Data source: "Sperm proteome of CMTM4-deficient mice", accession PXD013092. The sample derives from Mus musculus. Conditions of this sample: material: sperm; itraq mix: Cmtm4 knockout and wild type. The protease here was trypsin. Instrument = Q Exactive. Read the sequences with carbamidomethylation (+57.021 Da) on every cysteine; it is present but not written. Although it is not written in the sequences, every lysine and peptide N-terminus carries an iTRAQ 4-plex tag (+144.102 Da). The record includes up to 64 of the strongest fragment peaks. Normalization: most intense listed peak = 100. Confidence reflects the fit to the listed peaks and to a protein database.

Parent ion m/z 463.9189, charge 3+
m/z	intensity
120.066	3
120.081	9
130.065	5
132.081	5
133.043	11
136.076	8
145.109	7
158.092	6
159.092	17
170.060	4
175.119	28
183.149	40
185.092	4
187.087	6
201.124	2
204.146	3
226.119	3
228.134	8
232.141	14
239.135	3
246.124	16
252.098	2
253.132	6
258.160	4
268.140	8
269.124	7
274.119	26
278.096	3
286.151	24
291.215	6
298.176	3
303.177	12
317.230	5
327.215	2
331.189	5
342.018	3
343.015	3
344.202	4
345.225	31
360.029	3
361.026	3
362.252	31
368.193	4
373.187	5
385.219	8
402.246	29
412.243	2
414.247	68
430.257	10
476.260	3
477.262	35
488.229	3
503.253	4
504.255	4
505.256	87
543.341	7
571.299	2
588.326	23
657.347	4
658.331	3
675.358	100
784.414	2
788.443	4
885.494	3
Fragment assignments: y1+ +R at 175.119; y2+ +Q at 303.177; y3+ +V at 402.246; y4+ +W at 588.326; y5+ +S at 675.358; y6+ +I at 788.443; y7+ +P at 885.494; b1+ +S at 232.141; b2+ +L at 345.225; b3+ +C at 505.256; y1-NH3+ at 158.092; y2-NH3+ at 286.151; y3-NH3+ at 385.219; y4-NH3+ at 571.299; y5-H2O+ at 657.347; y5-NH3+ at 658.331; b2-H2O+ at 327.215; b6-H2O+ at 784.414; a1+ at 204.146; a2+ at 317.230; a3+ at 477.262; int. IS at 201.124; int. VQ at 228.134; int. SW-CO at 246.124; int. SW at 274.119; int. PIS at 298.176; int. SWV at 373.187; C(cam) immonium at 133.043; W immonium at 159.092; cleaved tag at 145.109
Best candidate: SLCPISWVQR
Certainty: firm
Modified residues: only the fixed ones | Formula: C59[13C]3H100N17[15N]O16S | Matched intensity: 65% | Cleavages seen: 9 of 9 | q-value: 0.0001 | From protein: Cytochrome c oxidase subunit 6B2 (Cox6b2, Q80ZN9) | Position in protein: 65-74 | Species: Mus musculus | Precursor neutral mass: 1388.735 Da